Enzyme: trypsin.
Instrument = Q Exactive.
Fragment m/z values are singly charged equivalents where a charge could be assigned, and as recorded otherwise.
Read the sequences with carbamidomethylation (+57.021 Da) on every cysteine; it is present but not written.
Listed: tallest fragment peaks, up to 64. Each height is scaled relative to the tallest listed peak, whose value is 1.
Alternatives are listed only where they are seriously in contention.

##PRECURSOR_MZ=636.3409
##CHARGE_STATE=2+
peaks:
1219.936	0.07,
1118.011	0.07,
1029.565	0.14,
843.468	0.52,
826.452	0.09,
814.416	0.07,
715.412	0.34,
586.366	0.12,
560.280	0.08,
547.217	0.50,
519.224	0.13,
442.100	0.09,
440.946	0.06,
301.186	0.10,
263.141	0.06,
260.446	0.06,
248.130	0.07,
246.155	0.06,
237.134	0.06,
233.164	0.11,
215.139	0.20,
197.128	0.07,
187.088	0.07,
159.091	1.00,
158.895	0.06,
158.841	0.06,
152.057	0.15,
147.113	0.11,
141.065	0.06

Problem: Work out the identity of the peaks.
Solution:
mz,ion
246.155,y2 +AR
586.366,y5 +NLI
715.412,y6 +E
843.468,y7 +Q
1029.565,y8 +W
826.452,y7-NH3
215.139,a2
159.091,immonium W

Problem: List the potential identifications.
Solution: ELWQENLIAR
ID confidence: secure
Other possibilities: -

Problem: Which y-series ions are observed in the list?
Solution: y2, y5, y6, y7 and y8.

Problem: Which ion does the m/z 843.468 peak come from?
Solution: It is y7 at m/z 843.468: the last 7 residues (QENLIAR), charge 1+.

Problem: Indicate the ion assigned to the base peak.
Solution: Ion: immonium W. m/z: 159.091. Corresponds to the immonium ion of tryptophan.

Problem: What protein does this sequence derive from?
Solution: Protein kinase domain-containing protein (gck-4, A0A4V0IKG6), residues 1186 to 1195.